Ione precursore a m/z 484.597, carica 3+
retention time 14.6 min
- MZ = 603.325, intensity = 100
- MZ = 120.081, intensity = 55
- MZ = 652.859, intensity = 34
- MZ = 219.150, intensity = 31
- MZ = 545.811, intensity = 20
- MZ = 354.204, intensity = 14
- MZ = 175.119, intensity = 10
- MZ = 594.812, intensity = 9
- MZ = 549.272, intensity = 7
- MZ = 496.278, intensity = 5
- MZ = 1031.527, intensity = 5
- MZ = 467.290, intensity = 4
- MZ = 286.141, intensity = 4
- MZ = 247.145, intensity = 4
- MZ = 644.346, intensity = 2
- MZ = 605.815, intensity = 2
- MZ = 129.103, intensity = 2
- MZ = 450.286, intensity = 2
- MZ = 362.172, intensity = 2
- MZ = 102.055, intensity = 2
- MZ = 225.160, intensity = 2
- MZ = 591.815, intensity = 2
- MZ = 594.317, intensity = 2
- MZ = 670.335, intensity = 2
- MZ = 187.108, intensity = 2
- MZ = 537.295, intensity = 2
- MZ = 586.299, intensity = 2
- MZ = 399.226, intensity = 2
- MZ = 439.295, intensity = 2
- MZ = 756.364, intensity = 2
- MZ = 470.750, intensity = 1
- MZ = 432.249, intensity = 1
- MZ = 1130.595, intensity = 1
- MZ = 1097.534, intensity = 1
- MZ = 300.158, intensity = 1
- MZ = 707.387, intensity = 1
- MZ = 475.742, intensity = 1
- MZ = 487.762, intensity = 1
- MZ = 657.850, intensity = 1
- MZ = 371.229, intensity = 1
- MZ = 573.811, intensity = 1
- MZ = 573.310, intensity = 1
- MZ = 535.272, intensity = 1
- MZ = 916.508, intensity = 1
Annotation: imm(E) 102.055; imm(F) 120.081; y1 175.119; a2 219.150; b2 247.145; b3 362.172; y6++ 432.249; y3 450.286; y7-NH3++ 487.762; y7++ 496.278; y8-NH3++ 537.295; y8++ 545.811; y9-H2O++ 594.317; y9-NH3++ 594.812; y9++ 603.325; y10-NH3++ 644.346; y10++ 652.859; y5 707.387
Best hit: FVDVQRQEFKR
Probability: 99%
Chemical formula: C65H102N20O18 | Theoretical neutral mass: 1450.7681 Da | Explained intensity: 81% | Bonds covered: 8 of 10 | Precursor neutral mass: 1450.769 Da | Order not fixed by the main ion series: Q7-E8, F9-K10

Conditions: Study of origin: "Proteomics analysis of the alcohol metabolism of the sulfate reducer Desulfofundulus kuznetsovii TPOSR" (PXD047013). The material is from Desulfofundulus sp. TPOSR. Conditions of this sample: strain: TPOSR (DSM 110707); genome: GCF_011393055.1; material: cells; treatment: lactate (20 mM) as electron donor; time: mid-exponential phase. Proteins were subjected to digestion with trypsin. The peptide ions were fragmented by HCD; the mass spectrometer was Orbitrap Exploris 480.